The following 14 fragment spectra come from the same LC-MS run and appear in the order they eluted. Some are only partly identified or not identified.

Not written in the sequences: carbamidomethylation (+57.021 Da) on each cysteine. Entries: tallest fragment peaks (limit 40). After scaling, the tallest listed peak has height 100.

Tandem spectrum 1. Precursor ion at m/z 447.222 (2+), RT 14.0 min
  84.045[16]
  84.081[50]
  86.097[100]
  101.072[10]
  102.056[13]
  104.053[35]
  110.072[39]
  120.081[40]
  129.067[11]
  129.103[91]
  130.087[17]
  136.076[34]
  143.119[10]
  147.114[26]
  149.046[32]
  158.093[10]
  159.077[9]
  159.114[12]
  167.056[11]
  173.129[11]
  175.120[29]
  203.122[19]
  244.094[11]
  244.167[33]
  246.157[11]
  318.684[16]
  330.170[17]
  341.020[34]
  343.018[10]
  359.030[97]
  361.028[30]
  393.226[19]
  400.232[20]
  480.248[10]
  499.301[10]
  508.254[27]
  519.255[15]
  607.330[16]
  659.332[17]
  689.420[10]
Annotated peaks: 147.114 -> y1+ | 480.248 -> y4+ | 129.067 -> b2+ | 244.094 -> b3+ | 129.103 -> y1-H2O+ | 130.087 -> y1-NH3+ | 101.072 -> a2+ | 84.081 -> Imm-K-NH3 | 120.081 -> Imm-F
Likeliest peptide: AGDAVAFDK
Confidence in the match: fairly confident
Mods: none
Chemical formula: C39H60N10O14
Matched intensity: 26%

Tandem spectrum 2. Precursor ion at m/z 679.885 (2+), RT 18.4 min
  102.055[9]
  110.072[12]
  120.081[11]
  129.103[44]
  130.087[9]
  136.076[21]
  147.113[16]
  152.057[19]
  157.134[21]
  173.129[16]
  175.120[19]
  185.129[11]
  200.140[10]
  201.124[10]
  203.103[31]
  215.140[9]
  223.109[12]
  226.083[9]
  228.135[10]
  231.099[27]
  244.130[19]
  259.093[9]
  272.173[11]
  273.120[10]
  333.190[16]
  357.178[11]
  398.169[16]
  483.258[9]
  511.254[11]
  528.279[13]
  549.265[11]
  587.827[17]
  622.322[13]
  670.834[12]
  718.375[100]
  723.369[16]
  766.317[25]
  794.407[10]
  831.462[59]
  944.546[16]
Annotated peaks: 175.120 -> y1+ | 587.827 -> y10++ | 185.129 -> b2+ | 157.134 -> a2+ | 102.055 -> Imm-E
Likeliest peptide: AITELSQKEIAR
Confidence in the match: fairly confident
Mods: none
Chemical formula: C58H103N17O20
Matched intensity: 11%

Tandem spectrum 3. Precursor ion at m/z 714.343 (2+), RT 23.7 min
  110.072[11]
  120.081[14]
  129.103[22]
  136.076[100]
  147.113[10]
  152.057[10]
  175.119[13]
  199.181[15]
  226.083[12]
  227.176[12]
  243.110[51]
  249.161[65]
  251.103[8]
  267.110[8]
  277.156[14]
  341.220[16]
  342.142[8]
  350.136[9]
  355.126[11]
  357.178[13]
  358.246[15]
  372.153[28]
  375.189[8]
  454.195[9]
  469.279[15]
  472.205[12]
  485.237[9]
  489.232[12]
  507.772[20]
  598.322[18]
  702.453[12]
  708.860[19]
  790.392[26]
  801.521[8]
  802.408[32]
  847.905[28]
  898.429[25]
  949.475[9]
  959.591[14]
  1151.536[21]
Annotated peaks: 147.113 -> y1+ | 802.408 -> y8+ | 949.475 -> y9+ | 1151.536 -> y11+ | 277.156 -> b2+ | 129.103 -> y1-H2O+ | 249.161 -> a2+ | 350.136 -> internal SDF | 120.081 -> Imm-F | 136.076 -> Imm-Y
Likeliest peptide: YISDFPNNTTAGK
Confidence in the match: fairly confident
Mods: none
Chemical formula: C63H94N16O22
Matched intensity: 39%

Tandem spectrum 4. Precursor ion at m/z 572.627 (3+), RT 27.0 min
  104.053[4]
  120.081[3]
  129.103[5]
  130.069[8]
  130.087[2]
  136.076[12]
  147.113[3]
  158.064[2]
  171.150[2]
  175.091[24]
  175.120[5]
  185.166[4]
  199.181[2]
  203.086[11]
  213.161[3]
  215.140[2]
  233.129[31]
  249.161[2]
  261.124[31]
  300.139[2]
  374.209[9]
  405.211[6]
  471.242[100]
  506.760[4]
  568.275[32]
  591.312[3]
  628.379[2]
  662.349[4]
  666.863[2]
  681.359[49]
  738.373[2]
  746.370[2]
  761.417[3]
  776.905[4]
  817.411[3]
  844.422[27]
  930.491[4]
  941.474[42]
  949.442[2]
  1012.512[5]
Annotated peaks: 147.113 -> y1+ | 666.863 -> y11++ | 776.905 -> y13++ | 129.103 -> y1-H2O+ | 130.087 -> y1-NH3+ | 136.076 -> Imm-Y
Likeliest peptide: YGYYKDHVESITLK
Confidence in the match: tentative
Probably co-isolated: MAPYIYTER, 2+, precursor 572.28. Ions: 175.120 -> y1+ | 203.086 -> b2+ | 300.139 -> b3+ | 405.211 -> y3+ | 568.275 -> y4+ | 681.359 -> y5+ | 844.422 -> y6+ | 941.474 -> y7+ | 1012.512 -> y8+

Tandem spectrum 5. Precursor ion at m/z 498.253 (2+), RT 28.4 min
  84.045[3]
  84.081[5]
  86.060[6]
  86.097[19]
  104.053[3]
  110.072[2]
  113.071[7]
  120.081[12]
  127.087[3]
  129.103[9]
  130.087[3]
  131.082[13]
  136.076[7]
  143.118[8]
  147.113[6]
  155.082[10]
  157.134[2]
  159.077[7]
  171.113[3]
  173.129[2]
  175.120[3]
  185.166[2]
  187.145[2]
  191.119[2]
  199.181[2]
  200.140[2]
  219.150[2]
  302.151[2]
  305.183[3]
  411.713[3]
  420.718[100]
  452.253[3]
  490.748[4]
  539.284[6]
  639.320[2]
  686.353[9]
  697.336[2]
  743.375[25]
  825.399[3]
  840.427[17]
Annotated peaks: 175.120 -> y1+ | 697.336 -> y5+ | 825.399 -> y6+ | 171.113 -> b2+ | 143.118 -> a2+ | 84.045 -> Imm-Q-NH3 | 86.097 -> Imm-L/I | 104.053 -> Imm-M | 136.076 -> Imm-Y
Likeliest peptide: AVQDYMLR
Confidence in the match: fairly confident
Mods: none
Chemical formula: C43H70N12O13S
Matched intensity: 16%

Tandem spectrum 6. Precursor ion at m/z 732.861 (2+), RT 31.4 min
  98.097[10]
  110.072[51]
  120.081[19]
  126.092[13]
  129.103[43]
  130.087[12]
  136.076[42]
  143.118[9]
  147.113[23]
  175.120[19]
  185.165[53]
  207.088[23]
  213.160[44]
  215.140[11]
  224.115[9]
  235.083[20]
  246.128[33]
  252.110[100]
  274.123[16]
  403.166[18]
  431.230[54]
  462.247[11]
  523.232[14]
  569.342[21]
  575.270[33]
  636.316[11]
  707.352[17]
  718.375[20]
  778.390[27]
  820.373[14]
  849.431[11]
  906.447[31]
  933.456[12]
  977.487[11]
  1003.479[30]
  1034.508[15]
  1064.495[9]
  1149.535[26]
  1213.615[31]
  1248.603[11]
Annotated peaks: 147.113 -> y1+ | 575.270 -> y5+ | 1003.479 -> y9+ | 1213.615 -> y11+ | 252.110 -> b2+ | 462.247 -> b4+ | 129.103 -> y1-H2O+ | 130.087 -> y1-NH3+ | 235.083 -> b2-NH3+ | 224.115 -> a2+ | 110.072 -> Imm-H
Likeliest peptide: HNPLPSLMPDSEK
Confidence in the match: fairly confident
Mods: none
Chemical formula: C63H101N17O21S
Matched intensity: 37%

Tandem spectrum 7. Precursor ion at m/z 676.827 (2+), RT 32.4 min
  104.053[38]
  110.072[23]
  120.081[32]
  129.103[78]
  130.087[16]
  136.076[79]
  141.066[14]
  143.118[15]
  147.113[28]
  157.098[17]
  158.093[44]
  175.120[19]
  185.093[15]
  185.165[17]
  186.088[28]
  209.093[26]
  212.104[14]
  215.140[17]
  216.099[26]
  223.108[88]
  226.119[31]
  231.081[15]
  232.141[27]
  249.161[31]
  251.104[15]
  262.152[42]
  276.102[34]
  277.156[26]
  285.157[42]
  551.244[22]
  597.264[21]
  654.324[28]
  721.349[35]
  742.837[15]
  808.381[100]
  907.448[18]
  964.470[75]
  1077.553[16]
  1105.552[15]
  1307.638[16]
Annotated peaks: 175.120 -> y1+ | 262.152 -> y2+ | 551.244 -> y5+ | 721.349 -> y7+ | 808.381 -> y8+ | 907.448 -> y9+ | 964.470 -> y10+ | 1077.553 -> y11+ | 276.102 -> b3+ | 158.093 -> y1-NH3+ | 104.053 -> Imm-M
Likeliest peptide: SGMLGVSGISSDSR
Confidence in the match: confident
Mods: none
Chemical formula: C53H93N17O22S
Matched intensity: 35%

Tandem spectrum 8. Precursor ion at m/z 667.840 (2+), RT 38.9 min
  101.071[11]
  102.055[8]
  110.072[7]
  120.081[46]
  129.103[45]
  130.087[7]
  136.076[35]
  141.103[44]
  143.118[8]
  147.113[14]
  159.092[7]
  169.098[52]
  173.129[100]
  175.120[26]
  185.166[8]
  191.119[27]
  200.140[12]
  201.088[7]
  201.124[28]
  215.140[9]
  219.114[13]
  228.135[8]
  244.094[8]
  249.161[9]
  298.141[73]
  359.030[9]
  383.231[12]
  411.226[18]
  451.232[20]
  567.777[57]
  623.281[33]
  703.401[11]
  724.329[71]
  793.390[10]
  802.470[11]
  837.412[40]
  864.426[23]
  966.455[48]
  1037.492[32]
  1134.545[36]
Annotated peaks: 175.120 -> y1+ | 793.390 -> y7+ | 864.426 -> y8+ | 129.103 -> a2+ | 102.055 -> Imm-E
Likeliest peptide: VGSNIASEIGTMR
Confidence in the match: tentative
Alternatives: VGSNIASELGTMR - tentative

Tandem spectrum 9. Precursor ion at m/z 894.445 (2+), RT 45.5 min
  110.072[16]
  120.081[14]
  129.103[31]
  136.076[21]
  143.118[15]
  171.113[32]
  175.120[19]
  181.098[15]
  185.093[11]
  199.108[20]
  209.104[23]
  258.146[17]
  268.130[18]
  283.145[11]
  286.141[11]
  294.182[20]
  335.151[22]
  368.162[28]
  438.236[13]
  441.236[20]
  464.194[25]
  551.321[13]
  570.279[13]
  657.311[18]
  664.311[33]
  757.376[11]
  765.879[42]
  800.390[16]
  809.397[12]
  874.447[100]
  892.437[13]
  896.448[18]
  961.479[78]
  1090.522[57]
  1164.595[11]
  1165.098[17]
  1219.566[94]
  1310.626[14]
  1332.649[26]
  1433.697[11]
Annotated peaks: 175.120 -> y1+ | 335.151 -> y2+ | 464.194 -> y3+ | 664.311 -> y5+ | 874.447 -> y7+ | 961.479 -> y8+ | 1090.522 -> y9+ | 1219.566 -> y10+ | 1332.649 -> y11+ | 1433.697 -> y12+ | 765.879 -> y13++ | 809.397 -> y14++ | 171.113 -> b2+ | 258.146 -> b3+ | 800.390 -> y14-H2O++ | 438.236 -> b5-H2O+ | 551.321 -> b6-H2O+ | 143.118 -> a2+ | 181.098 -> internal PT-H2O | 185.093 -> internal SP | 199.108 -> internal PT | 268.130 -> internal SPT-H2O | 286.141 -> internal SPT | 441.236 -> internal PTIE | 570.279 -> internal PTIEE | 657.311 -> internal PTIEES
Likeliest peptide: VASPTIEESPISIECR
Confidence in the match: confident
Mods: only the fixed ones
Chemical formula: C75H126N20O28S
Matched intensity: 75%

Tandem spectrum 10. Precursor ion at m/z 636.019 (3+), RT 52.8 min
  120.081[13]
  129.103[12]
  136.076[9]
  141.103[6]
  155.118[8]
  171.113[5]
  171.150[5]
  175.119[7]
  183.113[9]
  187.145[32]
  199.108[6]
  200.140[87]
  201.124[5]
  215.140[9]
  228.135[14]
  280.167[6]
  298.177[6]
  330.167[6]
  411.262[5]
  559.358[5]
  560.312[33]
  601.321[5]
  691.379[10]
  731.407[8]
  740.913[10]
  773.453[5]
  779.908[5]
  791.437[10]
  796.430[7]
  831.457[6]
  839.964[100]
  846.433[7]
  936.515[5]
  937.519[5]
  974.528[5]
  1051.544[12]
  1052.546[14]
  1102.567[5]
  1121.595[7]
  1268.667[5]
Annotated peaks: 175.119 -> y1+ | 731.407 -> y6+ | 846.433 -> y7+ | 974.528 -> y8+ | 1121.595 -> y9+ | 1268.667 -> y10+ | 691.379 -> y11++ | 740.913 -> y12++ | 791.437 -> y13++ | 839.964 -> y14++ | 560.312 -> y14+++ | 228.135 -> b2+ | 831.457 -> y14-NH3++ | 200.140 -> a2+ | 171.113 -> internal PT-CO | 183.113 -> internal TV-H2O | 199.108 -> internal PT | 201.124 -> internal TV | 280.167 -> internal PTV-H2O | 298.177 -> internal PTV | 411.262 -> internal IPTV | 120.081 -> Imm-F
Likeliest peptide: NIPTVLFFKDGELKER
Confidence in the match: confident
Mods: none
Chemical formula: C88H140N22O25
Matched intensity: 70%

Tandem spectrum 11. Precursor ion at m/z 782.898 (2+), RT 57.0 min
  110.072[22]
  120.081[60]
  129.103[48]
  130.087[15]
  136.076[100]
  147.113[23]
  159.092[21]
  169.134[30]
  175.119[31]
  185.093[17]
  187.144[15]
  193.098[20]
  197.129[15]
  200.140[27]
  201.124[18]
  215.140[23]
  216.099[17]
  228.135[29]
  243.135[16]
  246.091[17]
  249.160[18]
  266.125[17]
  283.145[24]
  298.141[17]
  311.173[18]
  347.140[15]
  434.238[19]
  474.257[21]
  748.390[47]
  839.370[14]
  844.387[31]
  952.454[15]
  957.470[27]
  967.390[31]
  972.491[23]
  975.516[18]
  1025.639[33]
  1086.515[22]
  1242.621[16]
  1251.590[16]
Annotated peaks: 147.113 -> y1+ | 474.257 -> y4+ | 129.103 -> y1-H2O+ | 130.087 -> y1-NH3+ | 298.141 -> b3-H2O+ | 136.076 -> Imm-Y | 159.092 -> Imm-W
Likeliest peptide: VSEIYIEWAPTEK
Confidence in the match: tentative

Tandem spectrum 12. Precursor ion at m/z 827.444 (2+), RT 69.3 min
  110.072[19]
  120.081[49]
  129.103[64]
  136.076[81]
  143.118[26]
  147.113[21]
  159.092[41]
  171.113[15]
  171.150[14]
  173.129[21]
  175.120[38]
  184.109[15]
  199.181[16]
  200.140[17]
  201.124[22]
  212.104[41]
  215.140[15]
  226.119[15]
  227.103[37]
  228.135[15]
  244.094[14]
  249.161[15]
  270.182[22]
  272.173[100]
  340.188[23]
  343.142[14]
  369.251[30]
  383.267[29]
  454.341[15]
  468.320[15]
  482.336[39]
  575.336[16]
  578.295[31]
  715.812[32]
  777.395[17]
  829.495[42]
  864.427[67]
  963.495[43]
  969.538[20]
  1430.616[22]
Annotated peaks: 175.120 -> y1+ | 272.173 -> y2+ | 969.538 -> y9+ | 171.113 -> b2+ | 143.118 -> a2+
Likeliest peptide: GLDSQAIIEGIGLDPR
Confidence in the match: fairly confident
Mods: none
Chemical formula: C71H120N20O25
Matched intensity: 17%

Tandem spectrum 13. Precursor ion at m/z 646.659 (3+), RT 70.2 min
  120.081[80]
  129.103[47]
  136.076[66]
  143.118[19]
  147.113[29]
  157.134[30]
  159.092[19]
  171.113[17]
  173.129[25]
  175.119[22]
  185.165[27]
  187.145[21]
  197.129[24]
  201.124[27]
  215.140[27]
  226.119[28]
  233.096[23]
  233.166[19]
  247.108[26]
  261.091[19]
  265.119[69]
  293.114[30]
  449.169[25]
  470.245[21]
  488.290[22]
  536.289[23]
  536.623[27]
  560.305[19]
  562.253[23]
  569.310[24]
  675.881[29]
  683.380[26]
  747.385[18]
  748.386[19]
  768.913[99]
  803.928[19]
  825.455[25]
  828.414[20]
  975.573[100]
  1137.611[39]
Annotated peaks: 147.113 -> y1+ | 1137.611 -> y11+ | 569.310 -> y11++ | 803.928 -> y15++ | 536.289 -> y15+++ | 261.091 -> b2+ | 129.103 -> y1-H2O+ | 560.305 -> y11-H2O++ | 233.096 -> a2+ | 536.623 -> y15+++ 13C
Likeliest peptide: EMAPQMLPMAEALVAAHK
Confidence in the match: tentative

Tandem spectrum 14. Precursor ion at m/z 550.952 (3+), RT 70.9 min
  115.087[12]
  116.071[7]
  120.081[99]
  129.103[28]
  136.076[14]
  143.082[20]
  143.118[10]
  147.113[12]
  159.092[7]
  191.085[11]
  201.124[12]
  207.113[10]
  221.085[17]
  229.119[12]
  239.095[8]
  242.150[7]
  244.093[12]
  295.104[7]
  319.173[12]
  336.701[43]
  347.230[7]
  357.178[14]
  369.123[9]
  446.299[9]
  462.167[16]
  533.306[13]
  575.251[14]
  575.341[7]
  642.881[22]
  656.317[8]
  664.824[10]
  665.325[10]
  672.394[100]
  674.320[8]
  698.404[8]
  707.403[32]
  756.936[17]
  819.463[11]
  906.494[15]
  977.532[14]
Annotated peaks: 147.113 -> y1+ | 347.230 -> y3+ | 446.299 -> y4+ | 575.341 -> y5+ | 672.394 -> y6+ | 336.701 -> y6++ | 819.463 -> y7+ | 906.494 -> y8+ | 977.532 -> y9+ | 462.167 -> b4+ | 575.251 -> b5+ | 674.320 -> b6+ | 129.103 -> y1-H2O+ | 191.085 -> a2+ | 201.124 -> internal SL | 229.119 -> internal EV | 244.093 -> internal NE | 357.178 -> internal NEI | 120.081 -> Imm-F
Likeliest peptide: SMNEIVASFPEVSLK
Confidence in the match: confident
Mods: none
Chemical formula: C73H119N17O24S
Matched intensity: 63%

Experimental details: Experimental condition: organism: mouse cecal microbiota; treatment: 100% U-13C glucose labelling; medium: deoxygenated M9 medium with 0.3 g/L sodium thioglycolate; setting: anaerobic incubation. Proteolysis was carried out with trypsin. Instrument: Orbitrap Fusion Lumos; fragmentation: HCD.